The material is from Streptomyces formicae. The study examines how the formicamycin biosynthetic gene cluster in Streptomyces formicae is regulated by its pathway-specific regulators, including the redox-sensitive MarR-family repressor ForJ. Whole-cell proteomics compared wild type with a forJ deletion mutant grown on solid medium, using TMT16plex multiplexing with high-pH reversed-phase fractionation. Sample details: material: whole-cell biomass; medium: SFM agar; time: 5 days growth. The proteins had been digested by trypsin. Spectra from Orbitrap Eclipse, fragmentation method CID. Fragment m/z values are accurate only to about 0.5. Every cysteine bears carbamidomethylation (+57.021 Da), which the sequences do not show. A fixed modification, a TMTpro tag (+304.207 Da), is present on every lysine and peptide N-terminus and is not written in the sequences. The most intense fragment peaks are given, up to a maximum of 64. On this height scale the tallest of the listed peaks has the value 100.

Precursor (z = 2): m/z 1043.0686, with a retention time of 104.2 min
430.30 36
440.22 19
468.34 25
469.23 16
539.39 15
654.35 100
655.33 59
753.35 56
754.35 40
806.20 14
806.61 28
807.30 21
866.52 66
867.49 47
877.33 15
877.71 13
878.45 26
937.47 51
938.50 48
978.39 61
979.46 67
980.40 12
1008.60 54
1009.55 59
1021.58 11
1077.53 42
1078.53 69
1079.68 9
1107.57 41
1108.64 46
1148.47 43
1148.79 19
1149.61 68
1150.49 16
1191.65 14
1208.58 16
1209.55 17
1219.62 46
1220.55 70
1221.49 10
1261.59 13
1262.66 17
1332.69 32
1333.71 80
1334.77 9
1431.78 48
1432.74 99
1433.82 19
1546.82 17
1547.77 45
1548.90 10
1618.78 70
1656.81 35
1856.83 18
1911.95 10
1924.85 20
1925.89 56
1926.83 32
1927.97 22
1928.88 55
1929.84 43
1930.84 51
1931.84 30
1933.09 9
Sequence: YADVLAAVTAGGFDLAAR (firm)
Precursor error: -0.0 ppm
Cleavages seen: 11 of 17
Protein: Bifunctional purine biosynthesis protein PurH (purH, A0A291QEP5)
Measured neutral mass: 2084.123 Da
Fragment assignments:
430.30 36 y_4+
440.22 19 a_1+
468.34 25 b_1+
469.23 16 ?
539.39 15 b_2+ or y_11++
654.35 100 b_3+
655.33 59 ?
753.35 56 b_4+
754.35 40 ?
806.20 14 y_8+
806.61 28 ?
807.30 21 ?
866.52 66 b_5+
867.49 47 b_5+ iso1
877.33 15 y_9+
877.71 13 ?
878.45 26 ?
937.47 51 b_6+
938.50 48 ?
978.39 61 y_10+
979.46 67 ?
980.40 12 ?
1008.60 54 b_7+
1009.55 59 ?
1021.58 11 ?
1077.53 42 y_11+
1078.53 69 ?
1079.68 9 ?
1107.57 41 b_8+
1108.64 46 ?
1148.47 43 y_12+
1148.79 19 ?
1149.61 68 ?
1150.49 16 ?
1191.65 14 b_9-NH3+
1208.58 16 b_9+
1209.55 17 ?
1219.62 46 y_13+
1220.55 70 ?
1221.49 10 ?
1261.59 13 ?
1262.66 17 ?
1332.69 32 y_14+
1333.71 80 ?
1334.77 9 ?
1431.78 48 y_15+
1432.74 99 ?
1433.82 19 ?
1546.82 17 y_16+
1547.77 45 ?
1548.90 10 ?
1618.78 70 ?
1656.81 35 ?
1856.83 18 ?
1911.95 10 ?
1924.85 20 ?
1925.89 56 ?
1926.83 32 ?
1927.97 22 ?
1928.88 55 ?
1929.84 43 ?
1930.84 51 ?
1931.84 30 ?
1933.09 9 ?